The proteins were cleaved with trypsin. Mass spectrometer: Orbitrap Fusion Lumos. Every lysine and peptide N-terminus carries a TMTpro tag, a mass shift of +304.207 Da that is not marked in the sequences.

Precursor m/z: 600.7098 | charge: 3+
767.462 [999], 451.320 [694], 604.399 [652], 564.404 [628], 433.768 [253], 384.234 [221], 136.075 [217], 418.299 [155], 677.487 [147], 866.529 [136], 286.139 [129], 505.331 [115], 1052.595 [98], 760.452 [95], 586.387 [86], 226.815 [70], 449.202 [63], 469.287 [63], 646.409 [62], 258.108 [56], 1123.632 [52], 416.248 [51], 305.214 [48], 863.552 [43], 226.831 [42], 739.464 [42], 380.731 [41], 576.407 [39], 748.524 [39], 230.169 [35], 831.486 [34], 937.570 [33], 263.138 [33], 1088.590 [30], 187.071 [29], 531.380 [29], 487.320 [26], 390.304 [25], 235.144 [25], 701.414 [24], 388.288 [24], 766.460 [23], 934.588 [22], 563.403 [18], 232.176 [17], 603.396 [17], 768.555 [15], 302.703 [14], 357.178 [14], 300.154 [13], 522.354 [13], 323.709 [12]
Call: ISVYVADALLK
Confidence: almost certain
Modifications: only the fixed ones | Elemental formula: C72[13C]14H144N14[15N]4O22 | Error: +1.2 ppm | Matched intensity: 79% | Bonds covered: 10 of 10 | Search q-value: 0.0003 | Neutral mass: 1799.108 Da | Residues the ladder does not order: none
Peak identities: {"y1": 451.320, "y2": 564.404, "y3": 677.487, "y4": 748.524, "y5": 863.552, "y6": 934.588, "b1": 418.299, "b2": 505.331, "b3": 604.399, "b4": 767.462, "b5": 866.529, "b6": 937.570, "b7": 1052.595, "b8": 1123.632, "b2-H2O": 487.320, "b3-H2O": 586.387, "a1": 390.304, "a3": 576.407, "a4": 739.464, "AD internal": 187.071, "VY-CO internal": 235.144, "ADA internal": 258.108, "VY internal": 263.138, "VAD internal": 286.139, "DAL internal": 300.154, "VADA internal": 357.178, "YVAD internal": 449.202, "Imm-Y": 136.075, "intact tag": 305.214}